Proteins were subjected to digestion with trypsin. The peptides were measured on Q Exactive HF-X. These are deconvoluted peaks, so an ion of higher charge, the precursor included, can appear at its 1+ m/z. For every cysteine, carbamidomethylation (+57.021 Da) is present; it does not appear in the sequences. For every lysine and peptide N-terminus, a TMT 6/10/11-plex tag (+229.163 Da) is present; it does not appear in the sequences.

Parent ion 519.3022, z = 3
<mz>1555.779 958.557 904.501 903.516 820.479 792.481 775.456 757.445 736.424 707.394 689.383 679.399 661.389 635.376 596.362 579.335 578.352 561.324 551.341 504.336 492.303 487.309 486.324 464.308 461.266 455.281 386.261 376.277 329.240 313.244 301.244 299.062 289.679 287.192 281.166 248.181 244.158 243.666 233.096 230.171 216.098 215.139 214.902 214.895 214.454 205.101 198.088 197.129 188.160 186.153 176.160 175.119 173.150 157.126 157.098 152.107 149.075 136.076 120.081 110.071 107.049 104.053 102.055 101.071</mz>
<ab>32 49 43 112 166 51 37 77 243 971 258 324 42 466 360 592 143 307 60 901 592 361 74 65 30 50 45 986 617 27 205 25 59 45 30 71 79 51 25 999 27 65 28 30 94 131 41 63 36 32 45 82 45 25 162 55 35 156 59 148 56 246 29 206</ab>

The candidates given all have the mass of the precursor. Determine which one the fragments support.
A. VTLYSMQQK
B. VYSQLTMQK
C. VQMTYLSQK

It is B, VYSQLTMQK. Counting the matched b and y ions gives 3 for A, 9 for B and 4 for C.

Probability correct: 99%
Ion assignments: 376.277 = y1, 504.336 = y2, 635.376 = y3, 736.424 = y4, 329.240 = b1, 492.303 = b2, 579.335 = b3, 707.394 = b4, 820.479 = b5, 486.324 = y2-H2O, 487.309 = y2-NH3, 244.158 = y2-NH3^2, 561.324 = b3-H2O, 689.383 = b4-H2O, 903.516 = b6-H2O, 904.501 = b6-NH3, 301.244 = a1, 464.308 = a2, 551.341 = a3, 679.399 = a4, 792.481 = a5, 197.129 = int(LT-H2O), 198.088 = int(SQ-H2O), 205.101 = int(TM-CO), 215.139 = int(LT), 216.098 = int(SQ), 233.096 = int(TM), 101.071 = imm Q, 104.053 = imm M, 136.076 = imm Y, 230.171 = whole tag